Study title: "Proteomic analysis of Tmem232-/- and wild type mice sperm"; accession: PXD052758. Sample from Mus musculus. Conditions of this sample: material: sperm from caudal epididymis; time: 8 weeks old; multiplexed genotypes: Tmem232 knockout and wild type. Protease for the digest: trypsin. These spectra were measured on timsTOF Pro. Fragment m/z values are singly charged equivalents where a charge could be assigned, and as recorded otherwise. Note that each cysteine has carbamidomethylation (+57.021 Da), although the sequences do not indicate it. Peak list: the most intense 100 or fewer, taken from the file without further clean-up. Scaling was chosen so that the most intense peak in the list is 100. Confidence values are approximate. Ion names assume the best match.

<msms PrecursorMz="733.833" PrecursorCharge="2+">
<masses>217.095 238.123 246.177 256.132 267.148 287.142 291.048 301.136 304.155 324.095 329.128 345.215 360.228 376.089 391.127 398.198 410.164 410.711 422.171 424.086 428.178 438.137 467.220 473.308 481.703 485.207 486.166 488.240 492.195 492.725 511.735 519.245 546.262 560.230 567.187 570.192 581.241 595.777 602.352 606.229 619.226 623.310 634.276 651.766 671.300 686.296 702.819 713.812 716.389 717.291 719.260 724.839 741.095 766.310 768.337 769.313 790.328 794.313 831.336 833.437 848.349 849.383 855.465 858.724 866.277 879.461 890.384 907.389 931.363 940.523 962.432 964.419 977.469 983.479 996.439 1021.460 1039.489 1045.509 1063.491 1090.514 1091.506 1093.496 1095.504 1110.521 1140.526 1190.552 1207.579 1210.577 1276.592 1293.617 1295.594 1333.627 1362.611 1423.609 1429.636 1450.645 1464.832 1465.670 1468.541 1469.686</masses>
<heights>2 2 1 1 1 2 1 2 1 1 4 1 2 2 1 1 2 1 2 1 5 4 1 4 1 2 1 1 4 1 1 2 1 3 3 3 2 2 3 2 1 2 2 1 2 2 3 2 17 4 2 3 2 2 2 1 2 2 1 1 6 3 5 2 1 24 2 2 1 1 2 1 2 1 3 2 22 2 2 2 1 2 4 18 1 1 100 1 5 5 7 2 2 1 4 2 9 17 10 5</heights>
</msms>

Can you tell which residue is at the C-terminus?
Residue: lysine (K).

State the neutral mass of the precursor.
M = (m/z − 1.00728) × 2 = 1465.651 Da.

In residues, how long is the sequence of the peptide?
It contains 13 residues.

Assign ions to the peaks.
360.228 is y3, 473.308 is y4, 602.352 is y5, 716.389 is y6, 879.461 is y7, 1039.489 is y8, 1110.521 is y9, 1207.579 is y10, 428.178 is b5, 511.735 is y8-NH3(2+), 1093.496 is y9-NH3, 1190.552 is y10-NH3, 595.777 is y10-NH3(2+), 1276.592 is y11-H2O, 1333.627 is y12-H2O, 410.164 is b5-H2O, 570.192 is b6-H2O, 329.128 is PAC internal, 492.195 is PACY internal, 567.187 is CYNE internal

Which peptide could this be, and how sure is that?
{"DGSPACYNELNVK": "99%"}